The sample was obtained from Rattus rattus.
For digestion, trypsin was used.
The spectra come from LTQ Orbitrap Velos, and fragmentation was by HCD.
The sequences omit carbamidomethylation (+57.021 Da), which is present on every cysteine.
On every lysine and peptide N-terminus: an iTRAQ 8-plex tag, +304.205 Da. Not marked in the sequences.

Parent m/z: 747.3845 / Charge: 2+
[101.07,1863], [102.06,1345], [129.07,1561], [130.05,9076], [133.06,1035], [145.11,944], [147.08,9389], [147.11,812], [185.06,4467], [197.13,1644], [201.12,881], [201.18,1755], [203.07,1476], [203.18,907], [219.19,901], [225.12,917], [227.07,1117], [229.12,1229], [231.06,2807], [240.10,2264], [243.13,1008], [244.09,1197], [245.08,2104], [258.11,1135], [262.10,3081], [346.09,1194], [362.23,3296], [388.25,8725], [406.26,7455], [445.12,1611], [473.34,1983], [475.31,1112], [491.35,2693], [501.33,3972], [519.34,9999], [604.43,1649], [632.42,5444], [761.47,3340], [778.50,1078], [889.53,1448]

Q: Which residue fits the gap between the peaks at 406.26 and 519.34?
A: The gap is 113.08, which matches leucine or isoleucine (L/I), residue mass 113.08.

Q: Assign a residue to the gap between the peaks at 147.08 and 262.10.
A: Taking the difference yields 115.02, in agreement with aspartate (D), residue mass 115.03.

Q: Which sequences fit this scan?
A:
* TLLEQLDDDQ (99%)

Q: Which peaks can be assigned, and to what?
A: imm(Q) 101.07 | imm(E) 102.06 | y1-18 129.07 | y1-17 130.05 | y1 147.08 | int LD-28 201.12 | int DD-28 203.07 | int LE-18 225.12 | int LD 229.12 | int DD 231.06 | int EQ-18 240.10 | int LE 243.13 | y2-18 244.09 | y2-17 245.08 | int EQ 258.11 | y2 262.10 | int DDD 346.09 | b1 406.26 | a2 491.35 | b2-18 501.33 | b2 519.34 | a3 604.43 | b3 632.42 | b4 761.47 | b5 889.53